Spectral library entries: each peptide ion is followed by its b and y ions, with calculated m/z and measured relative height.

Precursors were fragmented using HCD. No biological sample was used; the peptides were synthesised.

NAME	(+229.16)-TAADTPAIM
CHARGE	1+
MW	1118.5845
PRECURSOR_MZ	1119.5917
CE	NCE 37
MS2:
150.0583;1 (y1)
263.1424;2 (y2)
331.2179;20 (b1)
402.2550;22 (b2)
431.2323;2 (y4)
473.2921;14 (b3)
588.3190;100 (b4)
689.3668;18 (b5)
786.4195;5 (b6)
857.4566;11 (b7)
970.5406;2 (b8)

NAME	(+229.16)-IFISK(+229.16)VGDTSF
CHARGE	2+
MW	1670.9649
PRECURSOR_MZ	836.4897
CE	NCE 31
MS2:
253.1183;1 (y2)
343.2543;32 (b1)
490.3227;18 (b2)
524.3520;14 (b5++)
573.8862;16 (b6++)
602.3969;7 (b7++)
603.4067;13 (b3)
625.2828;1 (y6)
659.9104;100 (b8++)
690.4388;4 (b4)
710.4342;13 (b9++)
753.9503;14 (b10++)
982.5406;3 (y7)
1047.6967;1 (b5)
1069.5728;9 (y8)
1182.6567;5 (y9)
1329.7252;14 (y10)

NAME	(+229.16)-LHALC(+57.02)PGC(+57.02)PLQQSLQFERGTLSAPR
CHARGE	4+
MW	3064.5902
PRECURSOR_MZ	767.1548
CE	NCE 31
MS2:
172.1080;2 (y3++)
175.1190;7 (y1)
240.6602;3 (b2++)
276.1788;8 (b3++)
332.7208;7 (b4++)
343.2088;1 (y3)
343.2543;3 (b1)
412.7361;21 (b5++)
480.3132;8 (b2)
489.7733;9 (b7++)
551.3503;15 (b3)
567.3067;4 (y10++)
569.7886;10 (b8++)
573.3042;1 (y15+++)
631.3360;2 (y11++)
643.3498;16 (y17+++)
664.4344;25 (b4)
674.8570;2 (b10++)
687.8781;2 (y12++)
696.6934;5 (y18+++)
701.3940;1 (y7)
731.3940;15 (y13++)
738.8863;3 (b11++)
748.0514;22 (y20+++)
795.4233;20 (y14++)
801.3950;6 (y21+++)
824.4650;32 (b5)
857.4952;2 (y8)
859.4526;19 (y15++)
915.9947;10 (y16++)
964.5211;100 (y17++)
978.5392;5 (b7)
986.5378;3 (y9)
1044.5364;11 (y18++)
1073.0471;11 (y19++)
1121.5735;46 (y20++)
1138.5699;8 (b8)
1201.5889;5 (y21++)

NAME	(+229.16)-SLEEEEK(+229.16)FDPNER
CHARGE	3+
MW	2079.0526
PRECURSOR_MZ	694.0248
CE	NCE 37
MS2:
175.1190;14 (y1)
304.1616;2 (y2)
317.2022;6 (b1)
430.2863;4 (b2)
515.2573;100 (y4)
559.3289;7 (b3)
567.8089;2 (y7++)
632.3302;2 (y8++)
652.3609;7 (b7++)
688.3715;7 (b4)
696.8515;1 (y9++)
725.8951;4 (b8++)
761.3727;2 (y10++)
777.3526;1 (y6)
783.4086;66 (b9++)
817.4141;5 (b5)
882.4361;1 (y12++)
888.9564;2 (b11++)
946.4567;4 (b6)
953.4777;4 (b12++)

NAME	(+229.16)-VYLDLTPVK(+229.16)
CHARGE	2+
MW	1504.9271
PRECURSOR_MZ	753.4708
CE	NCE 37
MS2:
329.2386;70 (b1)
376.2757;59 (y1)
475.3441;5 (y2)
492.3019;40 (b2)
572.3969;100 (y3)
605.3860;16 (b3)
673.4446;22 (y4)
720.4130;63 (b4)
786.5287;19 (y5)
833.4970;19 (b5)
901.5556;10 (y6)
934.5447;22 (b6)
1014.6396;6 (y7)
1130.6659;3 (b8)
1177.7030;11 (y8)